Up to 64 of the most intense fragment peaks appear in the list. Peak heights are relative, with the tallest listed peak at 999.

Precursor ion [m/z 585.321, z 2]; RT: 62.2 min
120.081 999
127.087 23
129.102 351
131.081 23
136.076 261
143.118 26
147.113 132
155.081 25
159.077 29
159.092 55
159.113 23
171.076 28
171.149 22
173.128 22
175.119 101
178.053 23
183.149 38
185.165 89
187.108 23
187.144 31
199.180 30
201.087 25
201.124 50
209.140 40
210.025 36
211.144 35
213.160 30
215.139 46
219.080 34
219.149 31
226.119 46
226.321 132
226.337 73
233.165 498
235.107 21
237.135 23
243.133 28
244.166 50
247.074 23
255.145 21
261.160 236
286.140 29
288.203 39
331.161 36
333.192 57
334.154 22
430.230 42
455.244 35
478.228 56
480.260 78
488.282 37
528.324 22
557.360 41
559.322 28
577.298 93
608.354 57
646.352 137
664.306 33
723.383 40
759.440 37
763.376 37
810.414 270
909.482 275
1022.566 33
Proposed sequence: FLVSDKFWK (confidence 0.99)
Calculated mass: 1168.6281 Da
Explained intensity: 64%
Bond coverage: 8 of 8
Taxon: Rattus norvegicus
Measured neutral mass: 1168.627 Da
Stretches of unproven order: none
Peak identities:
ion	m/z
imm. F	120.08
y1-H2O	129.10
y1	147.11
imm. W	159.09
int VS-CO	159.11
int LV-CO	185.17
int VS	187.11
int LV	213.16
a2	233.17
b2	261.16
int SDK	331.16
y2	333.19
int FW	334.15
int VSDK	430.23
y7++	455.24
int SDKF	478.23
y3	480.26
y4	608.35
y5	723.38
y6	810.41
y7	909.48
y8	1022.57

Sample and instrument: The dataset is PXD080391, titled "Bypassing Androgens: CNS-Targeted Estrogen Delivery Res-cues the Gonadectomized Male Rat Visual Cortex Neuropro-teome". The biological material was derived from Rattus norvegicus. The sample: strain: Brown Norway; material: visual cortex. Enzyme: trypsin. The experiment used Orbitrap Exploris 480 as its mass spectrometer.